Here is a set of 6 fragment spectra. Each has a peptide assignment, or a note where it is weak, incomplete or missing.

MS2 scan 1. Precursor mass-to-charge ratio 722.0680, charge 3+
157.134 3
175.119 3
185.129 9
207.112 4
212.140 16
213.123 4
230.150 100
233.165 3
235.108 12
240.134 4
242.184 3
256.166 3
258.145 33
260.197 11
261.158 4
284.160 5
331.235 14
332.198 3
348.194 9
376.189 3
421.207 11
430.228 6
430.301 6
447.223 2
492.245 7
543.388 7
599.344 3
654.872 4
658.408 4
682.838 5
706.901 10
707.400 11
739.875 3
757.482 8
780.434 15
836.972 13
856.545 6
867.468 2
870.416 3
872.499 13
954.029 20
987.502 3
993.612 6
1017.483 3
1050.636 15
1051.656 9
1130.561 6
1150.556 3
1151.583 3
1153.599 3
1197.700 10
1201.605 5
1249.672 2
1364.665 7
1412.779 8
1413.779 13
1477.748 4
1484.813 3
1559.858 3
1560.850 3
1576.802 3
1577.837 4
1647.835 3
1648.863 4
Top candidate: (+57.02)-SLYALFSQFGHVVDIVALK, probability 70%
What each peak is: 260.197 -> y2, 331.235 -> y3, 430.301 -> y4, 543.388 -> y5, 658.408 -> y6, 757.482 -> y7, 856.545 -> y8, 993.612 -> y9, 1050.636 -> y10, 1197.700 -> y11, 599.344 -> y11^2+, 1412.779 -> y13, 706.901 -> y13^2+, 1559.858 -> y14, 780.434 -> y14^2+, 836.972 -> y15^2+, 872.499 -> y16^2+, 954.029 -> y17^2+, 258.145 -> b2, 421.207 -> b3, 492.245 -> b4, 242.184 -> y2-18, 654.872 -> y12-17^2+, 240.134 -> b2-18, 230.150 -> a2, 157.134 -> int. AL-28, 185.129 -> int. AL, 207.112 -> int. YA-28, 233.165 -> int. LF-28, 235.108 -> int. YA, 261.158 -> int. LF, 332.198 -> int. ALF, 348.194 -> int. LYA, 707.400 -> y13^2+ isotope, 1413.779 -> y13 isotope, 1560.850 -> y14 isotope

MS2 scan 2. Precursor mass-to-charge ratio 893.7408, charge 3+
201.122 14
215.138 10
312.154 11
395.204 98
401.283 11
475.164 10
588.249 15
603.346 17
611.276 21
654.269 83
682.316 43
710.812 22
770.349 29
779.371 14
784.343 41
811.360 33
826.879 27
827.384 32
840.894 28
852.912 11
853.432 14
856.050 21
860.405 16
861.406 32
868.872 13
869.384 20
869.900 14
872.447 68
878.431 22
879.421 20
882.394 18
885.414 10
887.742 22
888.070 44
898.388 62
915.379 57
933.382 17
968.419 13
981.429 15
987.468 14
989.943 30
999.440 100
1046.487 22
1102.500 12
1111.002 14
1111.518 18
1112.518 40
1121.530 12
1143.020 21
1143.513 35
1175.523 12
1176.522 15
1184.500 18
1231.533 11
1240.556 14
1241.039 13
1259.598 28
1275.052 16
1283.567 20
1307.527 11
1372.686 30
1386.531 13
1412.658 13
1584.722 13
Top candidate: LSEEEILENPDLFLTSEATDYGR and a calcium ion in place of two protons (+37.947 Da), position not fixed by the fragments, probability 90%
What each peak is: 395.204 -> y3, 611.276 -> y5, 682.316 -> y6, 811.360 -> y7, 898.388 -> y8, 999.440 -> y9, 1112.518 -> y10, 1259.598 -> y11, 1372.686 -> y12, 933.382 -> y16^2+, 989.943 -> y17^2+, 1046.487 -> y18^2+, 1111.002 -> y19^2+, 1175.523 -> y20^2+, 1283.567 -> y22^2+, 201.122 -> b2, 588.249 -> b5, 1307.527 -> b11, 981.429 -> y9-18, 840.894 -> y15-18^2+, 1102.500 -> y19-17^2+, 1231.533 -> y21-17^2+, 1275.052 -> y22-17^2+, 312.154 -> b3-18, 887.742 -> precursor-18^3+, 888.070 -> precursor-17^3+, 215.138 -> int. LT, 475.164 -> int. SEEE

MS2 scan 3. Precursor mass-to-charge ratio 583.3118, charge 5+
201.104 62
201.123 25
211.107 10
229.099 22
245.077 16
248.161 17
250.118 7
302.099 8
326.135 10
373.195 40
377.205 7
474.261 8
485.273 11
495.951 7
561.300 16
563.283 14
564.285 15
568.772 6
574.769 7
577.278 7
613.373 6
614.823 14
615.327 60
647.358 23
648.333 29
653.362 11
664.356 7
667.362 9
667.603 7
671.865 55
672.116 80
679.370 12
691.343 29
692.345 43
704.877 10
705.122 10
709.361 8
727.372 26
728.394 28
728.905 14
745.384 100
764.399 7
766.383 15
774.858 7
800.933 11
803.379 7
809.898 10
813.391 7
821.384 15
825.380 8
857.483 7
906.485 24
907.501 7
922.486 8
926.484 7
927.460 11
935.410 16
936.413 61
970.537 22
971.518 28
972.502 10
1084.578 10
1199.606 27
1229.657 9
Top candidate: PMPSRPSTTPFIDKKPTSAKPSSTTPR, probability 90%
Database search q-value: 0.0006 | Order not shown by the fragments: P1-M2, P3-T9, P10-F11, P16-K20, T24-R27
What each peak is: 474.261 -> y4, 561.300 -> y5, 648.333 -> y6, 745.384 -> y7, 373.195 -> y7^2+, 1229.657 -> y12, 615.327 -> y12^2+, 679.370 -> y13^2+, 495.951 -> y14^3+, 800.933 -> y15^2+, 857.483 -> y16^2+, 653.362 -> y18^3+, 229.099 -> b2, 1199.606 -> b11, 1084.578 -> b20^2+, 727.372 -> y7-18, 922.486 -> y17-17^2+, 970.537 -> y18-18^2+, 201.104 -> a2, 971.518 -> precursor^3+, 485.273 -> int. PTSAK

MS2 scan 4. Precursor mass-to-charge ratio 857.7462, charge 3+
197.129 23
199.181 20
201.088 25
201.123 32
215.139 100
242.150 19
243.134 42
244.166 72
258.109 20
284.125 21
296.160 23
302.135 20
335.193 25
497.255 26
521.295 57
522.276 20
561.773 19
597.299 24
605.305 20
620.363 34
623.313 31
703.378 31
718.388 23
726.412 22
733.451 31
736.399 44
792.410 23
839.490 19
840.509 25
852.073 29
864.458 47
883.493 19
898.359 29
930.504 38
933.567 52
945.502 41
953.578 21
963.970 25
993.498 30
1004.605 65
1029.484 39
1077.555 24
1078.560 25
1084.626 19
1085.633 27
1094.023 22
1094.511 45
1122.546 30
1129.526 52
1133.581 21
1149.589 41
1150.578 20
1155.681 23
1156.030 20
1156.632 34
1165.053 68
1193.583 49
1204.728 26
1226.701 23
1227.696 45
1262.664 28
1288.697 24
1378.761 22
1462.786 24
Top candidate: ELAAEMAAAFLNENLPESIFGAPK with a potassium ion in place of a proton (+37.956 Da) (unlocalised), probability 40%
What each peak is: 244.166 -> y2, 945.502 -> y9, 963.970 -> y18^2+, 1029.484 -> y19^2+, 1094.023 -> y20^2+, 1129.526 -> y21^2+, 1165.053 -> y22^2+, 243.134 -> b2, 1156.030 -> y22-18^2+, 296.160 -> b3-18, 215.139 -> a2, 852.073 -> precursor-17^3+

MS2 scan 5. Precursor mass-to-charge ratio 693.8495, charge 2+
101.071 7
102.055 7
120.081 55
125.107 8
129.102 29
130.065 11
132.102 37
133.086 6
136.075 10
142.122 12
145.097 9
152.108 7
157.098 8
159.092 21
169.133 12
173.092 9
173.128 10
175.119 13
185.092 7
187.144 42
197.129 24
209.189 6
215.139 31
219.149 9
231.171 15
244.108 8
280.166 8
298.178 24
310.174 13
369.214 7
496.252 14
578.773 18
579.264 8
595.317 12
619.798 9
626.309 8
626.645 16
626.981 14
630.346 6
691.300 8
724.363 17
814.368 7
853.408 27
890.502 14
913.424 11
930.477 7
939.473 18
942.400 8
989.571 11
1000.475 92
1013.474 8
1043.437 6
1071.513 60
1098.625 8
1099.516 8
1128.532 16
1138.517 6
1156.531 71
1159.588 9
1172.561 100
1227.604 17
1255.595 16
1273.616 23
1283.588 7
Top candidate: LTTAFEEVWGVI + a sodium ion in place of a proton (+21.982 Da) (site open), probability 90%
What each peak is: 132.102 -> y1, 231.171 -> y2, 724.363 -> y6, 853.408 -> y7, 1000.475 -> y8, 1071.513 -> y9, 1172.561 -> y10, 1273.616 -> y11, 215.139 -> b2, 814.368 -> b7, 913.424 -> b8, 1099.516 -> b9, 1156.531 -> b10, 1255.595 -> b11, 197.129 -> b2-18, 298.178 -> b3-18, 369.214 -> b4-18, 1138.517 -> b10-18, 187.144 -> a2, 1128.532 -> a10, 1227.604 -> a11, 129.102 -> int. GV-28, 145.097 -> int. TA-28, 157.098 -> int. GV, 173.092 -> int. TA, 244.108 -> int. WG, 102.055 -> immonium E, 120.081 -> immonium F, 159.092 -> immonium W

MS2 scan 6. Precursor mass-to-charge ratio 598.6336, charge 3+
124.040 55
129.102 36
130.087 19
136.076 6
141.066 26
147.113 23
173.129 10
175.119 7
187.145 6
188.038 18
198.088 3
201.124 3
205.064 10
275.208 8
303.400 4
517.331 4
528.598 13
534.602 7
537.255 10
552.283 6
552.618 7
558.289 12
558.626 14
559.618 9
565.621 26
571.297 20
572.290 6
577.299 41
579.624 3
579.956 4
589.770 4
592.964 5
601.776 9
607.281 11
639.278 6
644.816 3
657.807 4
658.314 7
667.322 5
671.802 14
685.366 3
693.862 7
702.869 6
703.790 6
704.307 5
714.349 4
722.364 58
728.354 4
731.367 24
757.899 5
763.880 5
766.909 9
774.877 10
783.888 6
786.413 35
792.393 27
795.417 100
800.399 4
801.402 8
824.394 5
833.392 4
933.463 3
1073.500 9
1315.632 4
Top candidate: GM(+15.99)GGAFVLVLYDEIKK plus a calcium ion in place of two protons (+37.947 Da), site not determined, probability 20%; alternatively GM(+15.99)GGAFVLVLYDELKK with a calcium ion in place of two protons (+37.947 Da) (unlocalised), probability 20%
Leucine and isoleucine cannot be told apart here.
What each peak is (top candidate): 147.113 -> y1, 275.208 -> y2, 517.331 -> y4, 702.869 -> y11^2+, 766.909 -> y13^2+, 795.417 -> y14^2+, 579.624 -> y15^3+, 205.064 -> b2, 824.394 -> b15^2+, 129.102 -> y1-18, 130.087 -> y1-17, 571.297 -> y9-17^2+, 757.899 -> y13-18^2+, 786.413 -> y14-18^2+, 141.066 -> b2-64, 198.088 -> b3-64, 685.366 -> b8-64, 577.299 -> precursor-64^3+, 592.964 -> precursor-17^3+, 136.076 -> immonium Y, 579.956 -> y15^3+ isotope

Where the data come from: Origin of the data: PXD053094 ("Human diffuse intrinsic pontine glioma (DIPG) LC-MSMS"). This one is from Homo sapiens. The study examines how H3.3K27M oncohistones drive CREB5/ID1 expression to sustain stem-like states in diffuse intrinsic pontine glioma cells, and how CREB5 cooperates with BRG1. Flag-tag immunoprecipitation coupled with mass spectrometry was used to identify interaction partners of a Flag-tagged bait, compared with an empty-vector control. Experimental condition: material: anti-Flag immunoprecipitate from whole-cell lysate; extract: Flag affinity pull-down, SDS-PAGE gel bands. Protein digestion was performed with trypsin. How were the spectra acquired? On Q Exactive HF, using HCD.